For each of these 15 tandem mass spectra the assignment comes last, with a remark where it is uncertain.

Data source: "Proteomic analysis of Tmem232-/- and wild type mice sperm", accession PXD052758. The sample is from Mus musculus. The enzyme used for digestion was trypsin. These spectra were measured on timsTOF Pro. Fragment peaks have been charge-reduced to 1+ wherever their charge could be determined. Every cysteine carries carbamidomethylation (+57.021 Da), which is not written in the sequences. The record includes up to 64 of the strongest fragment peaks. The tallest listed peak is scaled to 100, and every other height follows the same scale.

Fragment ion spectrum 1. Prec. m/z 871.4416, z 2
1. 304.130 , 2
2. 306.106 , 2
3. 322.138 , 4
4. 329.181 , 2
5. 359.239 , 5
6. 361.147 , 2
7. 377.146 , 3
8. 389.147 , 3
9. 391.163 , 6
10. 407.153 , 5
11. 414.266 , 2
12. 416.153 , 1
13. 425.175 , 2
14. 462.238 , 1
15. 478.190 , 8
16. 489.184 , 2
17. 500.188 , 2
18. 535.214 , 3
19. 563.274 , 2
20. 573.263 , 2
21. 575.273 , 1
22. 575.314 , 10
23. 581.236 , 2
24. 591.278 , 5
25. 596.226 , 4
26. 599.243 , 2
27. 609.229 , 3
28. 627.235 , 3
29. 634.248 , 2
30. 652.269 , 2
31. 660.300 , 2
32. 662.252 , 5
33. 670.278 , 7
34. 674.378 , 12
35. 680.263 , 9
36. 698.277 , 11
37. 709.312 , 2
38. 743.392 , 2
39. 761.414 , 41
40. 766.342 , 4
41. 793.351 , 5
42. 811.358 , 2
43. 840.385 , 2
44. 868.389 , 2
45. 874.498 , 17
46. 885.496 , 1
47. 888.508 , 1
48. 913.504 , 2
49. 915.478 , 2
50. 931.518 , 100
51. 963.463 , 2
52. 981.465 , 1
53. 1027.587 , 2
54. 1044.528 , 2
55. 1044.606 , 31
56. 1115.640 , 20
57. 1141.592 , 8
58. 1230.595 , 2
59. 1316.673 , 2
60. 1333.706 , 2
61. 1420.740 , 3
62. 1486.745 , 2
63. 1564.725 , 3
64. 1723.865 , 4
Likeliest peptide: GYTSW[Dioxidation]AIGLSVTDLAR
Match confidence: 90%
Modified residues: dioxidation on W5; Source protein: L-lactate dehydrogenase C chain (Ldhc, P00342); Measured neutral mass: 1740.869 Da
Interpreted peaks: 931.518: y9, 761.414: y7, 1044.606: y10, 1115.640: y11, 874.498: y8, 674.378: y6, 698.277: b6, 575.314: y5, 680.263: b6-H2O, 478.190: internal-TSW[Dioxidation]A, 670.278: a6, 391.163: b4-H2O, 407.153: internal-TSW[Dioxidation], 793.351: b7-H2O, 359.239: y3, 322.138: b3, 1420.740: y13, 627.235: b5, 389.147: internal-TSW[Dioxidation]-H2O, 609.229: b5-H2O, 377.146: internal-SW[Dioxidation]A, 868.389: b8, 811.358: b7, 599.243: a5, 304.130: b3-H2O, 1316.673: y12-NH3, 1333.706: y12, 306.106: internal-SW[Dioxidation], 1027.587: y10-NH3, 913.504: y9-H2O, 840.385: a8, 963.463: b9-H2O, 981.465: b9

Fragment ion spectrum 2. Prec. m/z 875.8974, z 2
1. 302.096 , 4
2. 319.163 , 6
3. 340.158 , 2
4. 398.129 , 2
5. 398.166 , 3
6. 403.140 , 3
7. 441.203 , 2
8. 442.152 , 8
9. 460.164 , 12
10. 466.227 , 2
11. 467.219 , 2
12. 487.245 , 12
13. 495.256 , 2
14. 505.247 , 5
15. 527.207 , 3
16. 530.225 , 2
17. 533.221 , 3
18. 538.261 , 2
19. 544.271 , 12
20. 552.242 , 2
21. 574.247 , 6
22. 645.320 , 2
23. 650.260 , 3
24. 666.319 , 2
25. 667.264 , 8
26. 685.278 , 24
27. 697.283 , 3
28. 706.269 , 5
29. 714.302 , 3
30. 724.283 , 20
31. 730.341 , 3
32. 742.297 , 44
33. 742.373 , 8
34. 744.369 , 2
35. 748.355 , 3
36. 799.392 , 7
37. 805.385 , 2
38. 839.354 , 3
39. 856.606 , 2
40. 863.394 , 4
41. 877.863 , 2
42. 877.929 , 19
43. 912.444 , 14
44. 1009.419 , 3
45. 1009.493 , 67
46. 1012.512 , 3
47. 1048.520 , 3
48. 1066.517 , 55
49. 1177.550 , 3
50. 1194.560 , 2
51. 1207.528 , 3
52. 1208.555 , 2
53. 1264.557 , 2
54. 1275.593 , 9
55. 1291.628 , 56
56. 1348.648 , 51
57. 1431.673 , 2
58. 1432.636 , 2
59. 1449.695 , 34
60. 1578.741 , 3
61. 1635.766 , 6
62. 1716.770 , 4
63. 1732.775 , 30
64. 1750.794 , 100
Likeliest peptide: unknown
Measured neutral mass: 1749.780 Da

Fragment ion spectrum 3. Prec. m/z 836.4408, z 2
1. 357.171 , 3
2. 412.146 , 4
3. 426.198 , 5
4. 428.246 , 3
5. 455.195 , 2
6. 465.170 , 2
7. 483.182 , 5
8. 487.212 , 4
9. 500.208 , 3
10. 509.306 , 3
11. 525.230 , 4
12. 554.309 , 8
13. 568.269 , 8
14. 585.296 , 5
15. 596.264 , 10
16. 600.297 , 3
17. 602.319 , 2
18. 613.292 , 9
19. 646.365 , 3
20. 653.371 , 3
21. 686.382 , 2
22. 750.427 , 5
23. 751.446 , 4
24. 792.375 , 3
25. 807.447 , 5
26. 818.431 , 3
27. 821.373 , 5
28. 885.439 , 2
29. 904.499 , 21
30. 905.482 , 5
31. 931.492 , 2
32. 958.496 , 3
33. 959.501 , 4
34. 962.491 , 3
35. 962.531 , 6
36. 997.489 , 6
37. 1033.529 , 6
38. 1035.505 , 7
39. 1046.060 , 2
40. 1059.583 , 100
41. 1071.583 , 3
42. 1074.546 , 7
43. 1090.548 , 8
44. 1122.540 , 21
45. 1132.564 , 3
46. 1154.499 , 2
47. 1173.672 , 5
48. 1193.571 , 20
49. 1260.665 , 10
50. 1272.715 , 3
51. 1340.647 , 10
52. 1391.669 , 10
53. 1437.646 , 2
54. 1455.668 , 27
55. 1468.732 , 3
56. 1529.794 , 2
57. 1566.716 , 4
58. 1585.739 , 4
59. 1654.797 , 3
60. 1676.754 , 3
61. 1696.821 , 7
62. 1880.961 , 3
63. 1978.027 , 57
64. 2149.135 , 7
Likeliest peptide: ASAQELLGDPFLQPGK with an M+1 precursor
Match confidence: 40%
Measured neutral mass: 1670.867 Da (M+1 peak)
Interpreted peaks: 959.501: y9 M+1, 487.212: b5, 1071.583: y10, 958.496: y9, 600.297: b6, 885.439: b9

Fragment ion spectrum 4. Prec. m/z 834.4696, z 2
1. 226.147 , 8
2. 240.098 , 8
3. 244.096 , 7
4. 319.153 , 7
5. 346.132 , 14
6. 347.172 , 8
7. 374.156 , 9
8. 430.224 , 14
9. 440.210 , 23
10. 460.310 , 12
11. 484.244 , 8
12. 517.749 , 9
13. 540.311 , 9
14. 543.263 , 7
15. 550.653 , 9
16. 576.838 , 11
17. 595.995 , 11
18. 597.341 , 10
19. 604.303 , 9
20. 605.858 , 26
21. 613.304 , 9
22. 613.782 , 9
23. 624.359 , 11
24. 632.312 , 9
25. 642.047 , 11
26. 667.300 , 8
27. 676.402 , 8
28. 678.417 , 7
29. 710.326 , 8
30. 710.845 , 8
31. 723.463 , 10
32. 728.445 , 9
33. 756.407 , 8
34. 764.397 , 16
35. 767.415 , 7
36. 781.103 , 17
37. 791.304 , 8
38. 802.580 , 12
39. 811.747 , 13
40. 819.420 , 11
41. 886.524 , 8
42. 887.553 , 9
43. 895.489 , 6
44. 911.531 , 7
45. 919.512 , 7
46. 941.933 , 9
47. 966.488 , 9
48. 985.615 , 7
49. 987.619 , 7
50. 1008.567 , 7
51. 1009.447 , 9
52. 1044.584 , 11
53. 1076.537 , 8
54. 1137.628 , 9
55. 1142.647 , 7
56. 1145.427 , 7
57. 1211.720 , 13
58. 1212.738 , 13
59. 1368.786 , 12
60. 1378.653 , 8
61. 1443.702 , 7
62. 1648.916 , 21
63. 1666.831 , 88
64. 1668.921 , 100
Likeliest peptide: IN[Deamidated]AGTPQVLLVLTDGR
Match confidence: 80%
Measured neutral mass: 1666.925 Da
Interpreted peaks: 605.858: y11(2+), 440.210: b5-H2O, 764.397: b8-H2O, 1368.786: y13, 597.341: y11-NH3(2+), 886.524: y8, 347.172: y3, 1008.567: b10, 985.615: y9, 895.489: b9

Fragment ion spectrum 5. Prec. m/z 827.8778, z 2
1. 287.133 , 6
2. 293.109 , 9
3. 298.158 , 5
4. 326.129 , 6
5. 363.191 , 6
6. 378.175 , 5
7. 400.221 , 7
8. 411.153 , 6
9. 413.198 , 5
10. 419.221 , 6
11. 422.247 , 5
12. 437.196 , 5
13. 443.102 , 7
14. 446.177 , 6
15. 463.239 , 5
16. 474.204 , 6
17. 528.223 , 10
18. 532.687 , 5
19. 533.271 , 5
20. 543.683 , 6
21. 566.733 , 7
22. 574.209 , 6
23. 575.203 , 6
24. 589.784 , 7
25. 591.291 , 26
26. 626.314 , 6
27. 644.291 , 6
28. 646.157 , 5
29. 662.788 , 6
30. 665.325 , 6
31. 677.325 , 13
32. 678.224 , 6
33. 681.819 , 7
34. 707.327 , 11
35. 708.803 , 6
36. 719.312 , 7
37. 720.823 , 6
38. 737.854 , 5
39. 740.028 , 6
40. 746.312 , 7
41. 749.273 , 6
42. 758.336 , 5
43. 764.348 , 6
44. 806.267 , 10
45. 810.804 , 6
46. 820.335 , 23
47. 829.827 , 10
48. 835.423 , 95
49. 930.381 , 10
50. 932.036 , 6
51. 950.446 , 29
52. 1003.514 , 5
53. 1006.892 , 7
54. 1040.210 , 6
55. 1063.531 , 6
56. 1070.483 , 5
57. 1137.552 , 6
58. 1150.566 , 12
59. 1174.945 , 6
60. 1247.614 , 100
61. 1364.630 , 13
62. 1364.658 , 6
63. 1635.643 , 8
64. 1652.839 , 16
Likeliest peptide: YEDPSIDPFQCRK
Match confidence: 99%
Modified residues: only the fixed ones; Source protein: Alpha-1-antitrypsin 1-6 (Serpina1f, Q9DCQ7); Measured neutral mass: 1653.741 Da
Interpreted peaks: 1247.614: y10, 835.423: y6, 950.446: y7, 820.335: b7, 1150.566: y9, 293.109: b2, 681.819: y11(2+), 746.312: b12-NH3(2+), 1063.531: y8, 574.209: b5-H2O, 413.198: internal-DPSI, 463.239: y3

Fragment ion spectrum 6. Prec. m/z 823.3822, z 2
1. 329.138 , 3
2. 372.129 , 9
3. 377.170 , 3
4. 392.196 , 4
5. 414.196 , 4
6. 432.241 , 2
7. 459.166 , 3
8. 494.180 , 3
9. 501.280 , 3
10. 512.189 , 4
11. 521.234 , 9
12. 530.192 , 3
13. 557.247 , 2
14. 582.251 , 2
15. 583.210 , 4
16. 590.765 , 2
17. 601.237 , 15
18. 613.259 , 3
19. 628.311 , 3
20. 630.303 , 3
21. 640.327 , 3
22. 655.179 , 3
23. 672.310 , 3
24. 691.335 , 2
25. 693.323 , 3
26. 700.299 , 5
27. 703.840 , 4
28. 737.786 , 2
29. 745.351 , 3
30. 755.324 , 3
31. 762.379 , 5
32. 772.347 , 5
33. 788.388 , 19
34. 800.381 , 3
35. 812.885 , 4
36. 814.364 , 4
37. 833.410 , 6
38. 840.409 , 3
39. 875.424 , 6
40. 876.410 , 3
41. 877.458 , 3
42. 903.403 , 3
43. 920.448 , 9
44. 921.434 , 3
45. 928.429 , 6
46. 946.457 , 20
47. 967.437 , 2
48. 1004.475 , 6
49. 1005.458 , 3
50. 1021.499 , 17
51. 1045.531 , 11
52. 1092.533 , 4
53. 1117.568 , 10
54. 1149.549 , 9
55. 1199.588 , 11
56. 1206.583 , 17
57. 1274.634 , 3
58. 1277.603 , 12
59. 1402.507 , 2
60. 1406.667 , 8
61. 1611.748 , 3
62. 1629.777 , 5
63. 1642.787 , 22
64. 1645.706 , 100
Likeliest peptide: [Delta:H(2)C(2)]-CGQSAAVASPGGSIDSR
Match confidence: 90%
Modified residues: an acetaldehyde adduct on the N-terminus; Source protein: Filamin-A (Flna, Q8BTM8); Measured neutral mass: 1644.750 Da
Interpreted peaks: 946.457: y10, 788.388: y8, 601.237: b6, 1045.531: y11, 372.129: b3, 875.424: y9, 700.299: b7, 512.189: b5-H2O, 814.364: precursor-H2O(2+), 459.166: b4, 530.192: b5, 693.323: y15-NH3(2+), 1274.634: y14, 672.310: a7, 691.335: y7

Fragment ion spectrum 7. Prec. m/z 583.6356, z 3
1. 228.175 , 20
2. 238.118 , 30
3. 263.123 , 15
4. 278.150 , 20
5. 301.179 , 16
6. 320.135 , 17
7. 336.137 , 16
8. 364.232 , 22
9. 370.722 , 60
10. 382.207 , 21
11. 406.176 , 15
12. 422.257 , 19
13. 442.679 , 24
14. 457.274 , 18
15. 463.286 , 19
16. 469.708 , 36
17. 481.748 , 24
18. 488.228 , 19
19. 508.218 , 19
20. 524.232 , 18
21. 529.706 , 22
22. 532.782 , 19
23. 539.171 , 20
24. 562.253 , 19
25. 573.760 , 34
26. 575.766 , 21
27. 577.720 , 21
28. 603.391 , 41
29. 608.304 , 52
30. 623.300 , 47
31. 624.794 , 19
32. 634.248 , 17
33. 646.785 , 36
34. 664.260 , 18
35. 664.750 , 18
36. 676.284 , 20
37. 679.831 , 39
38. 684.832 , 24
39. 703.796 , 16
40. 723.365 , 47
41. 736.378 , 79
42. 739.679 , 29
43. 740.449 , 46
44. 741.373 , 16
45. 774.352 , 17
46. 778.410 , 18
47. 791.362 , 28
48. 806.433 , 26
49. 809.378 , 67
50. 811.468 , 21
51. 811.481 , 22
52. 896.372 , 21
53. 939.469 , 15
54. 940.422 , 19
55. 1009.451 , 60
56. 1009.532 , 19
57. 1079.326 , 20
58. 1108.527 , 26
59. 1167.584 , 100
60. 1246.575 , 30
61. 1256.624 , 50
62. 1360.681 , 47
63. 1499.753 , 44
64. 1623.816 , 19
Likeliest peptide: HLLEDNSEAHVLLMK
Match confidence: 99%
Modified residues: none; Source protein: Sodium/potassium-transporting ATPase subunit alpha-4 (Atp1a4, Q9WV27); Measured neutral mass: 1747.885 Da
Interpreted peaks: 736.378: b13(2+), 809.378: b7, 370.722: y6(2+), 1009.451: b9, 608.304: b5, 1256.624: y11, 623.300: b11(2+), 740.449: y6, 603.391: y5, 679.831: b12(2+), 469.708: b8(2+), 573.760: b10(2+), 791.362: b7-H2O, 806.433: y14(2+), 684.832: y12-NH3(2+), 364.232: b3, 811.481: y7, 278.150: y2, 1009.532: y9-H2O, 741.373: y13-NH3(2+)

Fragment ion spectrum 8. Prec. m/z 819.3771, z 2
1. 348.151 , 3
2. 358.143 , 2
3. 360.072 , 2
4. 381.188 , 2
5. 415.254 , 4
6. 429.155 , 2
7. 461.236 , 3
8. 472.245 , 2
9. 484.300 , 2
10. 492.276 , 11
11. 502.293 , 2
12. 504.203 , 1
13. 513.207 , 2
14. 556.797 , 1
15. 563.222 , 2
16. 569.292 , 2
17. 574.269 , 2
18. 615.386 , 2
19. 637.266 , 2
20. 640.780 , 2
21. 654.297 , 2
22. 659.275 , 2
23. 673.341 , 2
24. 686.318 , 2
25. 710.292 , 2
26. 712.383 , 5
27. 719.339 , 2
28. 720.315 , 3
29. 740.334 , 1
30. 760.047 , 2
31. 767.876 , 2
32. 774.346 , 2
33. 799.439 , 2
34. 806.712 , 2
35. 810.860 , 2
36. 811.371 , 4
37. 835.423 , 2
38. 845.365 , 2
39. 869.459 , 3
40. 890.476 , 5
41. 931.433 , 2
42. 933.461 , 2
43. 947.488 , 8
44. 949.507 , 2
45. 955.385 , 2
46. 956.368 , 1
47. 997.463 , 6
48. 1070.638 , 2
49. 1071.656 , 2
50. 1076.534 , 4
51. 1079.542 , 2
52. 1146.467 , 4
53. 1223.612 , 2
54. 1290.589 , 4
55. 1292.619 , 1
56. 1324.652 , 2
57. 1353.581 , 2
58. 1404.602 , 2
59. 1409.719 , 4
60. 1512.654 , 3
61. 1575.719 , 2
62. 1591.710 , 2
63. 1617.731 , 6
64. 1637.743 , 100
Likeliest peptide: AEFLSFQEGDFPTK + a sodium ion in place of a proton (+21.982 Da) (site open)
Match confidence: 40%
Measured neutral mass: 1636.740 Da
Interpreted peaks: 1637.743: precursor, 492.276: y4, 1146.467: b10, 1290.589: y11, 348.151: b3, 461.236: b4, 810.860: precursor-NH3(2+), 686.318: y6, 719.339: y12(2+)

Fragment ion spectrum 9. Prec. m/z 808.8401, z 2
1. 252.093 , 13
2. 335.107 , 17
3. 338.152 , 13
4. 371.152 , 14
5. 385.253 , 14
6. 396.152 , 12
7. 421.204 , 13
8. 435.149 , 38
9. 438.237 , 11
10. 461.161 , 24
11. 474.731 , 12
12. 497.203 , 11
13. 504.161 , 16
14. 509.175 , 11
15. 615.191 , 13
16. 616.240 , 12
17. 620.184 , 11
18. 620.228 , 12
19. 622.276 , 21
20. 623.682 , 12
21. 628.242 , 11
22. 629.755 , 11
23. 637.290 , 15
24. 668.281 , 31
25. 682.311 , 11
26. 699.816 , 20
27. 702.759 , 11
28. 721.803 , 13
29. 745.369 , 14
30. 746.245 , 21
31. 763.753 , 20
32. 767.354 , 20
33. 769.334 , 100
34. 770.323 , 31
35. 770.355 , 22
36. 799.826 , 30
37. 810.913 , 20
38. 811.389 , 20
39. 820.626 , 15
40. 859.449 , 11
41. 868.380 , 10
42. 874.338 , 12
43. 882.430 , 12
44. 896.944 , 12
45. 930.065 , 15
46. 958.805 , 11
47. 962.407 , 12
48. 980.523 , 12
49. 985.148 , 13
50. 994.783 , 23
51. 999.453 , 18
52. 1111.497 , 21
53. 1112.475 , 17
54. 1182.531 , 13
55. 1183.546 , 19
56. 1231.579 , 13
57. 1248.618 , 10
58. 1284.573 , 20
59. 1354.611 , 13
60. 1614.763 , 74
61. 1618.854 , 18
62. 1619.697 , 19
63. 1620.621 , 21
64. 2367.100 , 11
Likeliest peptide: M[Oxidation]DATANDITN[Deamidated]DQYK
Match confidence: 95%
Modified residues: oxidation on M1 and deamidation on N10; Source protein: Protein disulfide-isomerase A4 (Pdia4, P08003); Measured neutral mass: 1615.666 Da
Interpreted peaks: 769.334: y6, 435.149: b4, 668.281: y5, 799.826: precursor-H2O(2+), 1111.497: y9, 1354.611: y12, 421.204: y3-NH3, 1182.531: y10, 882.430: y7, 620.228: b6, 438.237: y3

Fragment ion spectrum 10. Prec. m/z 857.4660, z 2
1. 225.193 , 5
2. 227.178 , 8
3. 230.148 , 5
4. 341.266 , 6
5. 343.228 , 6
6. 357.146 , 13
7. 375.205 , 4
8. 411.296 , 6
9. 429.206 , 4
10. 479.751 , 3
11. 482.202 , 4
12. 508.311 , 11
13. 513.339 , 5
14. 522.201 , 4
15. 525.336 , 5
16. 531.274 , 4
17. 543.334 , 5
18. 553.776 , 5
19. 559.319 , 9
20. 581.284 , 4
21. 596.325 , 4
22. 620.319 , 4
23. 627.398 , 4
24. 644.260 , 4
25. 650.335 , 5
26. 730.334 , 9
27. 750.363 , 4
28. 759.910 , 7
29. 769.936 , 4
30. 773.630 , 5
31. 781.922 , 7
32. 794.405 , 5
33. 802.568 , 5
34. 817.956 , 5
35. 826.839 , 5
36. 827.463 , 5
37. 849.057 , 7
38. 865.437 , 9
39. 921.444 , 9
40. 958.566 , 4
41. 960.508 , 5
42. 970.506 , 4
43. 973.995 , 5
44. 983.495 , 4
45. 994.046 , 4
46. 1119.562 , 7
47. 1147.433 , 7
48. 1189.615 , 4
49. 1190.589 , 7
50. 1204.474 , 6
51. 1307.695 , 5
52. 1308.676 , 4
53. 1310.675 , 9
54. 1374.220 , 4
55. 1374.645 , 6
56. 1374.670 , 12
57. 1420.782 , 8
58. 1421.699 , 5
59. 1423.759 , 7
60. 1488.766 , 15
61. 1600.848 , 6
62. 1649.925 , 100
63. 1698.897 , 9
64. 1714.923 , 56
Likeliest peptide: ILLANFLAQTEALM[Oxidation]K with a sodium ion in place of a proton (+21.982 Da); the site is not settled
Match confidence: 40%
Measured neutral mass: 1712.917 Da
Interpreted peaks: 1374.670: y12, 508.311: b5-NH3, 865.437: y8-CH4SO, 1310.675: y12-CH4SO, 730.334: y6, 227.178: b2, 1420.782: b13, 1423.759: y13-CH4SO, 1600.848: y14, 411.296: b4, 794.405: y7-CH4SO, 525.336: b5, 1307.695: b12, 230.148: y2-CH4SO

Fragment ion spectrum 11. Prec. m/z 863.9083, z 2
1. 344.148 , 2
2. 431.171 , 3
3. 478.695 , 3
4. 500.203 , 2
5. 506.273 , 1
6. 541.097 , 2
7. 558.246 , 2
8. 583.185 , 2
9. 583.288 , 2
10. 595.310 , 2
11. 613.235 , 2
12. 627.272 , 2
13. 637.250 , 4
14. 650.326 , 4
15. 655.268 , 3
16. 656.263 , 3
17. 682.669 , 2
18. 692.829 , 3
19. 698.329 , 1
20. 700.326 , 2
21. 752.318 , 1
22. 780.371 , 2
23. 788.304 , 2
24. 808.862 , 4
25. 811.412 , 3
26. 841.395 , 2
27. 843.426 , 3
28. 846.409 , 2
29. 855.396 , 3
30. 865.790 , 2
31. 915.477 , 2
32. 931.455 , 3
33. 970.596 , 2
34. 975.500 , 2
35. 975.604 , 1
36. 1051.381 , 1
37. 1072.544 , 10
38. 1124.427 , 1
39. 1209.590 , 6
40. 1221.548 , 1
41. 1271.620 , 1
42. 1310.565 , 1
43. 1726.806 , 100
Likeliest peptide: N[Deamidated]DISSHPPVEGSYAPR
Match confidence: 80%
Measured neutral mass: 1725.802 Da
Interpreted peaks: 1726.806: precursor, 1072.544: y10, 1209.590: y11, 650.326: y6, 637.250: b6-H2O, 655.268: b6, 431.171: b4, 855.396: precursor-NH3(2+), 975.500: y9, 627.272: a6, 500.203: b5-H2O, 344.148: b3, 1221.548: b12, 752.318: b7, 506.273: y4

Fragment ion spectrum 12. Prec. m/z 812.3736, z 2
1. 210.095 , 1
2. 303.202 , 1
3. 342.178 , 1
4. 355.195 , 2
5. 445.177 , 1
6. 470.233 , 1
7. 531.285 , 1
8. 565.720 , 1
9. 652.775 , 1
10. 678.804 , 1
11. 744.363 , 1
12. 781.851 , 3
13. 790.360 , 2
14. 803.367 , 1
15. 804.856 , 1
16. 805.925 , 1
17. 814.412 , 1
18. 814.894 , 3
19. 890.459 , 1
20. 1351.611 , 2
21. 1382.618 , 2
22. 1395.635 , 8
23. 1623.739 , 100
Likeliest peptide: IDKTDYMVGSYGPR with a sodium ion in place of a proton (+21.982 Da); the site is not settled
Match confidence: 40%
Measured neutral mass: 1622.733 Da
Interpreted peaks: 1623.739: precursor, 1395.635: y12, 803.367: precursor-H2O(2+)

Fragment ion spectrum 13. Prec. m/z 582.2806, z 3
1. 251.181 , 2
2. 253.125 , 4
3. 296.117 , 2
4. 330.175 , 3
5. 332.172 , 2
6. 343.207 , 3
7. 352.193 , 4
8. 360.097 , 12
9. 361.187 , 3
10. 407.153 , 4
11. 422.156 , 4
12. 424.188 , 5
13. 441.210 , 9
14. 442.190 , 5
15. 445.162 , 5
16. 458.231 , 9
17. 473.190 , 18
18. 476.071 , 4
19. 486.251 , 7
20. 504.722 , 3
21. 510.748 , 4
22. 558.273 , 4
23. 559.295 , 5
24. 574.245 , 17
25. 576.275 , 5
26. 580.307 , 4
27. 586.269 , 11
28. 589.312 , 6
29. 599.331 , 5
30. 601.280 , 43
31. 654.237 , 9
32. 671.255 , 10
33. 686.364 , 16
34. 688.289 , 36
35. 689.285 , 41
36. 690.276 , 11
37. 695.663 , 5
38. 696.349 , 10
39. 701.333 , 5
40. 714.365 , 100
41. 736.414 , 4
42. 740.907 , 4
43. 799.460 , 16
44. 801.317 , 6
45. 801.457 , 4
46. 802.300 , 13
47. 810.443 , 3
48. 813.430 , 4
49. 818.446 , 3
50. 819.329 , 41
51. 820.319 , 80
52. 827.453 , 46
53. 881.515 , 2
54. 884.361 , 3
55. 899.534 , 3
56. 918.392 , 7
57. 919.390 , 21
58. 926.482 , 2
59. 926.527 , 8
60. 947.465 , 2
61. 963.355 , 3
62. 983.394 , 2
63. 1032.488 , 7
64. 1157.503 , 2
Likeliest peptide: KLEDDILVMDDQNS[Dehydrated]K
Match confidence: 80%
Measured neutral mass: 1743.820 Da
Interpreted peaks: 714.365: b6, 827.453: b7, 601.280: b5, 819.329: y7, 688.289: y6, 802.300: y7-NH3, 696.349: b6-H2O, 671.255: y6-NH3, 441.210: y4-NH3, 458.231: y4, 926.527: b8, 486.251: b4, 918.392: y8, 801.317: y7-H2O, 576.275: precursor-H2O(3+), 330.175: y3

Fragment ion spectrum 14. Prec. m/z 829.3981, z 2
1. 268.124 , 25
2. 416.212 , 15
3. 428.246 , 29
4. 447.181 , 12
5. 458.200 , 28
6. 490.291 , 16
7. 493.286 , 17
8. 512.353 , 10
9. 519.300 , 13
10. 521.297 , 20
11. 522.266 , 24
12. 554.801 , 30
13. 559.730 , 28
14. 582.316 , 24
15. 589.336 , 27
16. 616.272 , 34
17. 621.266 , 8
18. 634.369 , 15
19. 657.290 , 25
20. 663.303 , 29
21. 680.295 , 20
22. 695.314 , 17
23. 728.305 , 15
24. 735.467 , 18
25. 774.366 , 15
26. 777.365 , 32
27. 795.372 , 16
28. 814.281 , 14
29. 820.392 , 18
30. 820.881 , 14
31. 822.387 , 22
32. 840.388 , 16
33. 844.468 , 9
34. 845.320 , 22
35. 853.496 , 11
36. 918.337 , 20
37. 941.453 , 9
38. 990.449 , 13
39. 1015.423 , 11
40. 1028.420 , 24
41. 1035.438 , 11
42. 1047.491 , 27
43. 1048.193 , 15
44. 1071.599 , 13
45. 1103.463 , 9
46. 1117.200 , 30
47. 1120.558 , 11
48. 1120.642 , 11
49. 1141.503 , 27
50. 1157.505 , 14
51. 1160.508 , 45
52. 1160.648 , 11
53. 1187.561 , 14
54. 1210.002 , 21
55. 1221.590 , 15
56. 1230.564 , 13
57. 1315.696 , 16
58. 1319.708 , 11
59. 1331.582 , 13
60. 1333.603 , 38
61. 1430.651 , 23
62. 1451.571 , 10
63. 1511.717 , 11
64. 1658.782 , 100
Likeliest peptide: NLVTALSDMGDMLQK and a sodium ion in place of a proton (+21.982 Da), position not fixed by the fragments
Match confidence: 40%
Measured neutral mass: 1656.782 Da
Interpreted peaks: 428.246: b4, 1141.503: y10-H2O, 657.290: y12-H2O(2+), 1028.420: y9-H2O, 1430.651: y13, 822.387: y7, 820.392: precursor-H2O(2+), 820.881: precursor-NH3(2+), 519.300: y4, 1230.564: y11, 1331.582: y12

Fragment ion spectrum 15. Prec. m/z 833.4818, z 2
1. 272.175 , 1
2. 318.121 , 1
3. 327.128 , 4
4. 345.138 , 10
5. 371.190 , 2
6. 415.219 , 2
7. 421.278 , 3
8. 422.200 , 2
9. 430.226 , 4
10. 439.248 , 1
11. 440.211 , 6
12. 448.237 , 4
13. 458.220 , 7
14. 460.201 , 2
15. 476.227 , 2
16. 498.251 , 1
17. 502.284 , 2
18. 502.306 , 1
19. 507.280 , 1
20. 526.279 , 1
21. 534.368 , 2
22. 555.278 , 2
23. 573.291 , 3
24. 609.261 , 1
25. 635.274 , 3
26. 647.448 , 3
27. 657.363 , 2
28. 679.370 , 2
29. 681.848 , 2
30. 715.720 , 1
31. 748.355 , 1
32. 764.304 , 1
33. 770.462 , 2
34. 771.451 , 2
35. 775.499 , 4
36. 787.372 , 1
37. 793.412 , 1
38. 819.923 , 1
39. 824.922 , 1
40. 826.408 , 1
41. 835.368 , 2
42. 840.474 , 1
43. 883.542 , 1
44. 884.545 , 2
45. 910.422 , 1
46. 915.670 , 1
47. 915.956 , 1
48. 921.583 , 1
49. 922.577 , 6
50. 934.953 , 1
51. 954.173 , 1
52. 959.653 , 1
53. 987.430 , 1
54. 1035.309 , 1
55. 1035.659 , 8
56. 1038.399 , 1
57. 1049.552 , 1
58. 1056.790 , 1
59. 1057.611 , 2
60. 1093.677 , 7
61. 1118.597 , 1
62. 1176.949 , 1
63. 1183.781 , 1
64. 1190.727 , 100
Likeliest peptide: TSSSIPPIILLQFLH
Match confidence: 80%
Measured neutral mass: 1664.949 Da
Interpreted peaks: 1190.727: y10, 345.138: b4-H2O, 1093.677: y9, 458.220: b5-H2O, 448.237: a5, 421.278: internal-IPPI, 573.291: b6, 647.448: internal-PPIILL, 555.278: b6-H2O, 657.363: y5, 476.227: b5, 534.368: internal-PPIIL, 770.462: y6, 883.542: y7, 526.279: y4-H2O, 502.306: internal-LLQF